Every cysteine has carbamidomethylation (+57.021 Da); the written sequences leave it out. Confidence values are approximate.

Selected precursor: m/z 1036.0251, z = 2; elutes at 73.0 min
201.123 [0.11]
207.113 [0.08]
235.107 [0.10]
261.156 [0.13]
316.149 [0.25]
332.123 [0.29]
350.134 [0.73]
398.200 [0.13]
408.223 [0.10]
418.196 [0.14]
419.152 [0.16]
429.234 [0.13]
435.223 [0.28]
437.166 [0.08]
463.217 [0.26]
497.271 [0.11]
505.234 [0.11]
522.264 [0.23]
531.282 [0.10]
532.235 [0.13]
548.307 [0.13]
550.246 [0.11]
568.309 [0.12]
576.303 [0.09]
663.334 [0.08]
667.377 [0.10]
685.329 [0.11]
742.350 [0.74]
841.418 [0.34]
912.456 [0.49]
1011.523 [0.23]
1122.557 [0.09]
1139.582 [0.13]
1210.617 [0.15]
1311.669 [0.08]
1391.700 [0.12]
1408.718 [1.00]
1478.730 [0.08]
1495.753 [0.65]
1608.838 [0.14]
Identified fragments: y2 at 261.156, y3 at 408.223, y4 at 522.264, y5 at 685.329, y6 at 742.350, y7 at 841.418, y8 at 912.456, y9 at 1011.523, y10 at 1139.582, y11 at 1210.617, y12 at 1311.669, y13 at 1408.718, y14 at 1495.753, y15 at 1608.838, b2 at 235.107, b3 at 350.134, b4 at 463.217, b5 at 576.303, b6 at 663.334, y10-NH3 at 1122.557, y13-NH3 at 1391.700, y14-NH3 at 1478.730, b3-H2O at 332.123, a2 at 207.113, a4 at 435.223, a5 at 548.307, internal LS at 201.123, internal SDL at 316.149, internal PTAQ at 398.200, internal SDLL at 429.234, internal PTAQV at 497.271, internal PTAQVA at 568.309
Proposed sequence: FSDLLSPTAQVAVGYNFNK
Match probability: 99%
Close rivals: none found
Theoretical neutral mass: 2070.0422 Da
Error: -3.2 ppm
Matched intensity: 89%
Bond coverage: 16 of 18
Protein's organism: Segatella baroniae
Order taken from the database: F1-S2, N18-K19

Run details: Species of origin: Segatella baroniae B14. Experimental condition: strain: B14; material: cells; medium: M2-B. The sample was digested using trypsin. Instrument: Q Exactive HF (fragmentation by HCD).